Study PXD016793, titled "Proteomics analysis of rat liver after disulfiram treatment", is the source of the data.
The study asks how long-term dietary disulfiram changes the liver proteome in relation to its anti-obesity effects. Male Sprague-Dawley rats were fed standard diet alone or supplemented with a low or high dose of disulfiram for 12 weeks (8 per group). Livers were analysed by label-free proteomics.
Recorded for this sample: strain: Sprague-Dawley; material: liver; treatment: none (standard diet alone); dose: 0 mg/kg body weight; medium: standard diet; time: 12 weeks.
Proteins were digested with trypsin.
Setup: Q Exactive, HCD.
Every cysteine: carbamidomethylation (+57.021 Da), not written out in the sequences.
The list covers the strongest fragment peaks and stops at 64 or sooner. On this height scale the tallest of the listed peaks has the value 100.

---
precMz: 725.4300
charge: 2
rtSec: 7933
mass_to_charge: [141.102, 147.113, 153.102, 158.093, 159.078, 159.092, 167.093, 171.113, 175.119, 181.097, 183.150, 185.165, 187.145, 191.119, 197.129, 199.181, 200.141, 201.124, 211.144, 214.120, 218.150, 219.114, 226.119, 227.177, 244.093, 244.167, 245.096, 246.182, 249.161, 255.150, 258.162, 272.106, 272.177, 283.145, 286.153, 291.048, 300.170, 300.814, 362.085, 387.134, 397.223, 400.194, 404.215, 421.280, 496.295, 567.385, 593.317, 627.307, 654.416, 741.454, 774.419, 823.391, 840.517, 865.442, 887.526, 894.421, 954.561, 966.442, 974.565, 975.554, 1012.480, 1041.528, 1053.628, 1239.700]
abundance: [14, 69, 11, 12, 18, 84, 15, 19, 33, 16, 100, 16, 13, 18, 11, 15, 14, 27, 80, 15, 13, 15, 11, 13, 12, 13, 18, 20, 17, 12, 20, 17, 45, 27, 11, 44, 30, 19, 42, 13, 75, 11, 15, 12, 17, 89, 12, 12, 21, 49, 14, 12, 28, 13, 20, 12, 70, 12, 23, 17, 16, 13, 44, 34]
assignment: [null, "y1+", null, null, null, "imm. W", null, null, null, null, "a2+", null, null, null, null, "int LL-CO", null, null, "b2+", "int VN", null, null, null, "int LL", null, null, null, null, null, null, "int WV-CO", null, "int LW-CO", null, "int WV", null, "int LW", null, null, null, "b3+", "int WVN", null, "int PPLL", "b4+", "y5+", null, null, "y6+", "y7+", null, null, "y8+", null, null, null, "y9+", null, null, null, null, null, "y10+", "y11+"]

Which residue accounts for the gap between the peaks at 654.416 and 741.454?
The gap amounts to 87.038; the matching residue is serine (S) at residue mass 87.032.

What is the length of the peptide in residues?
Peptide length = 13 residues.

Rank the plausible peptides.
PLWVNVSSPPLLK
P(correct): 0.99
Other possibilities: none close

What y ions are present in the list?
y1, y5, y6, y7, y8, y9, y10 and y11.